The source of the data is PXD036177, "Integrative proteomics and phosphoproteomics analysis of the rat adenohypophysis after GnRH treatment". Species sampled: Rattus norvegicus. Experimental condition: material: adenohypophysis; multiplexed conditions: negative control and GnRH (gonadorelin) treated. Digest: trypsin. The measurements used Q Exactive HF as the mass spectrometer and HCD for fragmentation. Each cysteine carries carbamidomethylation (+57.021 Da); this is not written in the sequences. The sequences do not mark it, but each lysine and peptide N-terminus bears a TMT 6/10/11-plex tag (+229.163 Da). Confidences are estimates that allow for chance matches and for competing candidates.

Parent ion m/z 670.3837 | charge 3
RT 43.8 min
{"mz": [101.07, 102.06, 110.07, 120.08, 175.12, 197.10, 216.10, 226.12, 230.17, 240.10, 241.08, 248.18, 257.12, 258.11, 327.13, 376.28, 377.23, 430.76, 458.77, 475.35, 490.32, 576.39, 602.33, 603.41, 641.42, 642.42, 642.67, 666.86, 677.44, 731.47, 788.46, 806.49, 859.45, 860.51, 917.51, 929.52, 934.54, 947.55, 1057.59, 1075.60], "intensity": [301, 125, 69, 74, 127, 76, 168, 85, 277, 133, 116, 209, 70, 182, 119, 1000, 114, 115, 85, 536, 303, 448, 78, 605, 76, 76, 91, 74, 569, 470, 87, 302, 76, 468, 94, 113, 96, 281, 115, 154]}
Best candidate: FLLQESQQETTVK
ID confidence: very strong, 99%
Runners-up: -
Error: +2.3 ppm
Bond coverage: 11 of 12
Interpreted peaks: imm Q 101.07; imm E 102.06; imm F 120.08; internal SQ 216.10; whole tag 230.17; internal QE-18 240.10; internal QQ 257.12; internal QE 258.11; y_1 376.28; y_6-18(2+) 458.77; y_2 475.35; b_2 490.32; y_3 576.39; b_3 603.41; y_4 677.44; b_4 731.47; y_5 806.49; b_5 860.51; y_6-17 917.51; b_6-18 929.52; y_6 934.54; b_6 947.55; b_7-18 1057.59; b_7 1075.60